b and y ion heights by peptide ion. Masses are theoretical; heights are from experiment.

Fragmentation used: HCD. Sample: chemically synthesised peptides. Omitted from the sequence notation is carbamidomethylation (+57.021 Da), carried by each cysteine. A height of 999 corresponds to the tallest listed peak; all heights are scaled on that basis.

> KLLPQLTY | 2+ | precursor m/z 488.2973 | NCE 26
182.081/809 [y1]
242.186/90 [b2]
283.129/689 [y2]
290.694/170 [b5(2+)]
347.237/130 [b6(2+)]
355.270/789 [b3]
396.213/80 [y3]
397.760/270 [b7(2+)]
580.382/539 [b5]
621.324/859 [y5]
693.466/999 [b6]
734.408/60 [y6]
794.513/739 [b7]

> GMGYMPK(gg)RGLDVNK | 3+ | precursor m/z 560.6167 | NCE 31
147.113/50 [y1]
189.069/130 [b2]
246.091/80 [b3]
261.156/90 [y2]
360.224/90 [y3]
401.233/10 [y7(2+)]
409.154/30 [b4]
475.251/30 [y4]
522.301/10 [y8(2+)]
570.828/689 [y9(2+)]
636.348/420 [y10(2+)]
645.357/10 [y6]
717.880/140 [y11(2+)]
746.390/999 [y12(2+)]
801.458/10 [y7]
1140.648/70 [y9]

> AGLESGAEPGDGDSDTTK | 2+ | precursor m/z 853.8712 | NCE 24
147.113/10 [y1]
242.150/80 [b3]
349.208/20 [y3]
371.193/100 [b4]
458.225/60 [b5]
464.235/10 [y4]
496.712/10 [y10(2+)]
515.246/50 [b6]
551.267/40 [y5]
586.283/140 [b7]
668.779/20 [y14(2+)]
715.326/380 [b8]
723.316/70 [y7]
733.300/50 [y15(2+)]
789.842/30 [y16(2+)]
838.342/20 [y8]
895.364/40 [y9]
984.427/10 [b11]
992.417/999 [y10]
1121.459/160 [y11]
1192.496/70 [y12]
1249.518/130 [y13]
1336.550/150 [y14]
1465.593/20 [y15]

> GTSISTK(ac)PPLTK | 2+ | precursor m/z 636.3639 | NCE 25
147.113/30 [y1]
159.076/30 [b2]
246.108/70 [b3]
248.160/40 [y2]
359.193/100 [b4]
413.755/20 [y7(2+)]
446.225/50 [b5]
457.271/90 [y8(2+)]
458.297/30 [y4]
513.813/60 [y9(2+)]
547.272/10 [b6]
555.350/759 [y5]
557.329/70 [y10(2+)]
607.853/20 [y11(2+)]
717.378/50 [b7]
725.456/160 [y6]
826.503/270 [y7]
913.535/999 [y8]
1024.567/20 [b10]
1026.619/60 [y9]
1113.651/50 [y10]
1125.615/10 [b11]

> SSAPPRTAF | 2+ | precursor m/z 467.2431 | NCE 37
166.086/100 [y1]
175.071/130 [b2]
246.108/10 [b3]
296.166/20 [y5(2+)]
344.692/410 [y6(2+)]
494.272/70 [y4]
591.325/959 [y5]
688.378/999 [y6]
759.415/220 [y7]
768.400/10 [b8]
846.447/20 [y8]

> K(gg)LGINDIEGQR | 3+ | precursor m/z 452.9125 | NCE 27
175.119/50 [y1]
301.666/20 [y5(2+)]
303.178/10 [y2]
320.692/10 [b5(2+)]
356.229/80 [b2]
360.199/360 [y3]
378.206/60 [b6(2+)]
413.251/60 [b3]
489.242/999 [y4]
526.335/100 [b4]
602.326/80 [y5]
640.378/60 [b5]
717.353/40 [y6]
755.405/480 [b6]
831.396/20 [y7]
868.489/30 [b7]

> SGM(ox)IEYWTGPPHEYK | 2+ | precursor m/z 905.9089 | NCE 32
145.061/30 [b2]
147.113/100 [y1]
292.096/999 [b3]
310.176/200 [y2]
405.180/200 [b4]
439.219/90 [y3]
534.223/280 [b5]
576.278/110 [y4]
673.330/270 [y5]
697.286/130 [b6]
770.383/709 [y6]
827.405/809 [y7]
883.365/60 [b7]
928.452/749 [y8]
1114.532/659 [y9]
1277.595/609 [y10]
1406.638/330 [y11]
1519.722/110 [y12]

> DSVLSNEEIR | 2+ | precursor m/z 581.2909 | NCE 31
175.119/100 [y1]
203.066/150 [b2]
288.203/80 [y2]
302.135/230 [b3]
415.219/30 [b4]
417.246/40 [y3]
430.727/40 [y7(2+)]
480.261/20 [y8(2+)]
502.251/10 [b5]
546.288/60 [y4]
660.331/210 [y5]
747.363/999 [y6]
860.447/819 [y7]
959.516/90 [y8]

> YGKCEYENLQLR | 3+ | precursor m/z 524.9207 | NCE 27
175.119/160 [y1]
221.092/70 [b2]
265.176/100 [y4(2+)]
288.203/420 [y2]
322.198/30 [y5(2+)]
401.165/180 [b6(2+)]
416.262/999 [y3]
465.687/300 [b7(2+)]
509.218/30 [b4]
522.708/190 [b8(2+)]
529.346/649 [y4]
579.250/90 [b9(2+)]
638.260/270 [b5]
643.389/929 [y5]
676.835/140 [y10(2+)]
705.346/559 [y11(2+)]
772.431/360 [y6]
801.324/230 [b6]
930.366/170 [b7]
1044.409/150 [b8]
1224.568/20 [y9]